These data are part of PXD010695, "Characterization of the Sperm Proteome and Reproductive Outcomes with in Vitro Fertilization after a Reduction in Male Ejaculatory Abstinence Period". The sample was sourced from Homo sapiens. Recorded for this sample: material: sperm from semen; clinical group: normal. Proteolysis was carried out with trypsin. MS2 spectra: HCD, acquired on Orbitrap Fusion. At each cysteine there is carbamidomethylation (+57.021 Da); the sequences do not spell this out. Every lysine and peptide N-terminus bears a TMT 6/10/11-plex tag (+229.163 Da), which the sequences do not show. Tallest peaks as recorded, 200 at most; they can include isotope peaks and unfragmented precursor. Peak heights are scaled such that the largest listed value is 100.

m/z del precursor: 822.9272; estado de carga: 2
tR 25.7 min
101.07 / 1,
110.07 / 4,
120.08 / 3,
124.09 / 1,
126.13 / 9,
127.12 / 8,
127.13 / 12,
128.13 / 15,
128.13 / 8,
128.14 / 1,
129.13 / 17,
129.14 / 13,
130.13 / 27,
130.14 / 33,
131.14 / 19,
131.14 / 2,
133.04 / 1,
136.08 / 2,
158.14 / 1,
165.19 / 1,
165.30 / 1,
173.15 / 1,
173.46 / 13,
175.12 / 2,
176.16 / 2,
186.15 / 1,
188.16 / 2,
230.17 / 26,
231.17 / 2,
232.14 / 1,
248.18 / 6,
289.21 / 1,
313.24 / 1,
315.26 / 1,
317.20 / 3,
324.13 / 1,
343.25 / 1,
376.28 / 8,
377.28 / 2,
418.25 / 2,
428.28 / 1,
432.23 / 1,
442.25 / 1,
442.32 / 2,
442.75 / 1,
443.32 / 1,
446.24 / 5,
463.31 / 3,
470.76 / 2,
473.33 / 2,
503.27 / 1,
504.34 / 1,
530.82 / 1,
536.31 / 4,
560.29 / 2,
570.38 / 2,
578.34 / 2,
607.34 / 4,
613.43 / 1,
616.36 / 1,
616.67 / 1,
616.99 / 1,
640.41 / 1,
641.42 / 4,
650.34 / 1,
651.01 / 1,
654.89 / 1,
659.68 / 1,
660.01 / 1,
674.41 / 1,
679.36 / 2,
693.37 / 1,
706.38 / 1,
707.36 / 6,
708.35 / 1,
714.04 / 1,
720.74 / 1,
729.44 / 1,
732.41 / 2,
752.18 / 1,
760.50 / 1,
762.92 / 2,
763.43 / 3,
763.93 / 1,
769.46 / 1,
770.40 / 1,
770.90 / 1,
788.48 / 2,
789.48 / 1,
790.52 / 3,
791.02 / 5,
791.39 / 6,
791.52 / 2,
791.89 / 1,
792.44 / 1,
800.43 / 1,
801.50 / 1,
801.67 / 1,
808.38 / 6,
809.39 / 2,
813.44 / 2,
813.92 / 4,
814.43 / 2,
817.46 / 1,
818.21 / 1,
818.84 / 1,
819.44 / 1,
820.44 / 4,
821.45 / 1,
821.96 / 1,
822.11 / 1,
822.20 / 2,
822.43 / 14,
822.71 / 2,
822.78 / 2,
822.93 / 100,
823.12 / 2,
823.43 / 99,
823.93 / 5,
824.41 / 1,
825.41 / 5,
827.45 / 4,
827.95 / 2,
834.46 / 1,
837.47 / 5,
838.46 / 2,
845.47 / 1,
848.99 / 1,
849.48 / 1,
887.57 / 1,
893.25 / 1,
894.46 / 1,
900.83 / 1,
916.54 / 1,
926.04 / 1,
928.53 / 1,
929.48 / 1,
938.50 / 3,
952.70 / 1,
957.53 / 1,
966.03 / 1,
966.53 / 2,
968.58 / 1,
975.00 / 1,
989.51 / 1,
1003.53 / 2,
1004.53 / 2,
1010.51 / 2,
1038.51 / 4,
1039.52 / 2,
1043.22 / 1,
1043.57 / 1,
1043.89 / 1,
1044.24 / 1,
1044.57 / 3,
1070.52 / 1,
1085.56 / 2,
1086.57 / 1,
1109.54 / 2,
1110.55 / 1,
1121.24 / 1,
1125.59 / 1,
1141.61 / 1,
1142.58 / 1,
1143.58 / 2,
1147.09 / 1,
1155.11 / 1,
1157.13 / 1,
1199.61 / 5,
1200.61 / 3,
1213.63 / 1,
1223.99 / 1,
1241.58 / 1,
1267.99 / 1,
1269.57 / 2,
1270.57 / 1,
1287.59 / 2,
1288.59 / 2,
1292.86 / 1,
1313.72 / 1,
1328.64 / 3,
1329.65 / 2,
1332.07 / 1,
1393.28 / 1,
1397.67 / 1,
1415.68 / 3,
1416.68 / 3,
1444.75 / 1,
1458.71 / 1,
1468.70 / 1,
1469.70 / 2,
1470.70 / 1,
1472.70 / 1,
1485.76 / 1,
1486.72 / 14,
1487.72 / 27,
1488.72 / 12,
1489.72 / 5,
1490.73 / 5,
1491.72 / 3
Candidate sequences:
1. SEGGFIW(+31.99)ACK 90%
Monoisotopic mass: 1643.8383 Da
Intensity explained: 64%
Bonds covered: 9 of 9
Protein: Isocitrate dehydrogenase [NADP] cytoplasmic (IDH1, O75874)
Residues: 261-270
Species: Homo sapiens
Ion assignments:
imm F: 120.08
reporter ion: 126.13
reporter ion: 127.12
reporter ion: 127.13
reporter ion: 128.13
reporter ion: 128.13
reporter ion: 128.14
reporter ion: 129.13
reporter ion: 129.14
reporter ion: 130.13
reporter ion: 130.14
reporter ion: 131.14
reporter ion: 131.14
imm C(cam): 133.04
tag ion: 230.17
tag ion+i: 231.17
a1: 289.21
b1: 317.20
y1: 376.28
y1+i: 377.28
a2: 418.25
b2: 446.24
b3: 503.27
y2: 536.31
b4: 560.29
y3: 607.34
a5: 679.36
b5: 707.36
b5+i: 708.35
a6: 792.44
y4-NH3: 808.38
y4-NH3+i: 809.39
p-H2O^2: 813.92
p-H2O^2+i: 814.43
b6: 820.44
b6+i: 821.45
p^2: 822.93
p^2+i: 823.43
p^2+2i: 823.93
y4: 825.41
y5: 938.50
a7: 1010.51
b7: 1038.51
b7+i: 1039.52
y6: 1085.56
y6+i: 1086.57
b8: 1109.54
b8+i: 1110.55
y7: 1142.58
y7+i: 1143.58
y8: 1199.61
y8+i: 1200.61
a9: 1241.58
b9: 1269.57
b9+i: 1270.57
y9: 1328.64
y9+i: 1329.65